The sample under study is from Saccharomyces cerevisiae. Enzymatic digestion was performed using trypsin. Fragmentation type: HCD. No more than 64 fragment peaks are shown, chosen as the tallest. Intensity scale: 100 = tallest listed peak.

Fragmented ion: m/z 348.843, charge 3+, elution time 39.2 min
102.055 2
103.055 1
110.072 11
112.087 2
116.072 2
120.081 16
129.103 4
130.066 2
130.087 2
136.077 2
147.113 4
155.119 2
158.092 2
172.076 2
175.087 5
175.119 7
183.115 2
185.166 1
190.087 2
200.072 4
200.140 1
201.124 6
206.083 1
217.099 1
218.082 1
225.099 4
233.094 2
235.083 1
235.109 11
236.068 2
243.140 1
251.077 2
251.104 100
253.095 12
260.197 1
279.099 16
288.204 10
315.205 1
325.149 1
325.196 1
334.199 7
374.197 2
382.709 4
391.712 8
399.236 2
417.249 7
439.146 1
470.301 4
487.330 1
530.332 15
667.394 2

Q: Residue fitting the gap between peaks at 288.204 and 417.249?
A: The gap comes to 129.045. The residue that fits is glutamate (E), residue mass 129.043.

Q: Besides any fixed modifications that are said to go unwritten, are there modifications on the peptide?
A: No modifications to list.

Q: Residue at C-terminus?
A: Arginine, written R.

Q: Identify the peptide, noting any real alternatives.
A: DFDHLELR (confidence 99%)

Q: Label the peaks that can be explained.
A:
| m/z | ion |
|---|---|
| 102.055 | immonium E |
| 110.072 | immonium H |
| 112.087 | immonium R-NH3 |
| 120.081 | immonium F |
| 158.092 | y1-NH3 |
| 175.119 | y1 |
| 235.109 | a2 |
| 288.204 | y2 |
| 325.196 | y5-H2O++ |
| 334.199 | y5++ |
| 382.709 | y6-H2O++ |
| 391.712 | y6++ |
| 399.236 | y3-H2O |
| 417.249 | y3 |
| 530.332 | y4 |
| 667.394 | y5 |

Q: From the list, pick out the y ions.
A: y1, y2, y3, y4, y5 and y6.

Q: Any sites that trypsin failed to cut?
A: No.